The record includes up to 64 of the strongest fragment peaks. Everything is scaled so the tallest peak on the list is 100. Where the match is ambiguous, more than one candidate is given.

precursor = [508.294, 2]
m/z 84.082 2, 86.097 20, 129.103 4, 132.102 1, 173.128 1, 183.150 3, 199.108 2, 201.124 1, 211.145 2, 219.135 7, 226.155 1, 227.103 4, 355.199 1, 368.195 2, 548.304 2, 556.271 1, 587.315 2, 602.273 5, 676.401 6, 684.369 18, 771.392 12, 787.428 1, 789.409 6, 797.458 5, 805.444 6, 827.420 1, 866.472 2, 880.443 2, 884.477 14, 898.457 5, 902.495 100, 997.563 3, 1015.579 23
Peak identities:
132.102  y1 +L
219.135  y2 +S
548.304  y5 +NSK
676.401  y6 +K
805.444  y7 +E
902.495  y8 +P
211.145  b2 +IP
797.458  b7
884.477  b8 +S
201.124  y2-H2O
787.428  y7-H2O
866.472  b8-H2O
183.150  a2
1015.579  precursor
199.108  int PE-CO
227.103  int PE
355.199  int PEK
556.271  int PEKNS
684.369  int PEKNSK
84.082  immonium K-NH3
86.097  immonium L/I
Peptide call: IPEKNSKSL (confidence 99%)
Elemental formula: C44H78N12O15 | Backbone bonds with an ion: 6 of 8 | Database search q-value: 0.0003 | From protein: Kinesin-like protein KIF13A (KIF13A, Q9H1H9) | Location: 1685-1693 | Precursor neutral mass: 1014.573 Da | Order not fixed by the main ion series: N5-K7

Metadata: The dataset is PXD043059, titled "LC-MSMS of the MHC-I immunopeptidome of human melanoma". Origin (species): Homo sapiens. Sample details: extract: MHC class I immunoprecipitated peptides. Which protease was used? None; the peptides were measured undigested. What were the spectra measured on? orbitrap.